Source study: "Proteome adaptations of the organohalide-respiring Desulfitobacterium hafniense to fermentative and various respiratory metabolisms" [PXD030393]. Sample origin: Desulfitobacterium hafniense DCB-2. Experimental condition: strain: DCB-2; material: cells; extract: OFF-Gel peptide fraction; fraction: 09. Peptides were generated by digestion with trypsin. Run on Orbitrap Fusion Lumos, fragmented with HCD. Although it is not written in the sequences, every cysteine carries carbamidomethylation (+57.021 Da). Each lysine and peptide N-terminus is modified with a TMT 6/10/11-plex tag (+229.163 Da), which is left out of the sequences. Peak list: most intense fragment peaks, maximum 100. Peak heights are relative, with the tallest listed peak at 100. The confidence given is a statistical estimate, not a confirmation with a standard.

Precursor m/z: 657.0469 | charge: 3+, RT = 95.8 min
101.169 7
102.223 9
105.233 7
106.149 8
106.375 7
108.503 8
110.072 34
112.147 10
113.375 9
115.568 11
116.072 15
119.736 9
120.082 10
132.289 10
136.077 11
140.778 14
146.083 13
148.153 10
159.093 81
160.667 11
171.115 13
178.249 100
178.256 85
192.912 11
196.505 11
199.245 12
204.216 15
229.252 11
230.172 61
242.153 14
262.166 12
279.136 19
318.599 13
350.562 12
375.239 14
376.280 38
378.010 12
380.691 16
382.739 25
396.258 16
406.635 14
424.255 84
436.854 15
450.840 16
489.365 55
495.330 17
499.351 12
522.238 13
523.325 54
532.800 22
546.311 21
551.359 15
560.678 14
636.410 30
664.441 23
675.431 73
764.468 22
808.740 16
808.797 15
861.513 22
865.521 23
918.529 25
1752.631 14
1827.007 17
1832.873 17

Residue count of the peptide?
The peptide has 13 residues.

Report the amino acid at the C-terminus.
Lysine (K)

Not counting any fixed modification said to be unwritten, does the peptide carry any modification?
None.

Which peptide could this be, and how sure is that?
GHVLQTWGWGELK, high, 99%

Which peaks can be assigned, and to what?
424.255 -> b_2, 159.093 -> Imm-W, 675.431 -> y_4, 230.172 -> intact tag, 489.365 -> y_2, 523.325 -> b_3, 376.280 -> y_1, 110.072 -> Imm-H, 636.410 -> b_4, 918.529 -> y_6, 382.739 -> b_5++, 865.521 -> b_6, 764.468 -> b_5, 861.513 -> y_5, 495.330 -> a_3, 396.258 -> a_2, 242.153 -> LQ internal, 262.166 -> b_3++

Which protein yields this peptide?
Methicillin resistance protein (Dhaf_4843, B8FZ86), residues 26 to 38.